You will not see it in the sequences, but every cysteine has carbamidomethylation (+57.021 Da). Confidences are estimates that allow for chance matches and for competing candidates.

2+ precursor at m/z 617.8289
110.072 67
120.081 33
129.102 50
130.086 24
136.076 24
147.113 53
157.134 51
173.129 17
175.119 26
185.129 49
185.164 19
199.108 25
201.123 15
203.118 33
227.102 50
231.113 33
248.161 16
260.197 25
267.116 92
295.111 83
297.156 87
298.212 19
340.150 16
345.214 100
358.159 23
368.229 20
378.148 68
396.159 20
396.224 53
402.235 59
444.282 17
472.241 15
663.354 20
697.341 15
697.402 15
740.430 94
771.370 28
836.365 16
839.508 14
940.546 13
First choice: M(ox)FTVPAQVPTK (prob. 99%)
Precursor mass error: +0.4 ppm; Explained intensity: 60%; Cleavages seen: 7 of 10; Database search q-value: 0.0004; Termini: one end was not made by the enzyme; Order taken from the database: M1-F2, P5-Q7
Ions assigned: 120.081 (imm F) | 129.102 (y1-H2O) | 130.086 (y1-NH3) | 147.113 (y1) | 173.129 (internal TV-CO) | 199.108 (internal PT) | 201.123 (internal TV) | 231.113 (b2-CH4SO) | 248.161 (y2) | 267.116 (a2) | 295.111 (b2) | 297.156 (internal PAQ) | 345.214 (y3) | 378.148 (b3-H2O) | 396.159 (b3) | 396.224 (internal VPAQ) | 444.282 (y4) | 740.430 (y7) | 940.546 (y9)

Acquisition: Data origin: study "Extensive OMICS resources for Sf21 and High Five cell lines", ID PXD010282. Organisms in this study: Spodoptera frugiperda and Trichoplusia ni. Sample conditions: strain: Sf21; material: cells; extract: tryptic peptides, high pH reversed-phase prefractionated; method: MaxQuant Andromeda peak list, HCD FTMS. The protein sample was treated with trypsin for digestion. Multiply charged fragments may be listed at their singly charged m/z, since the data were charge-deconvoluted.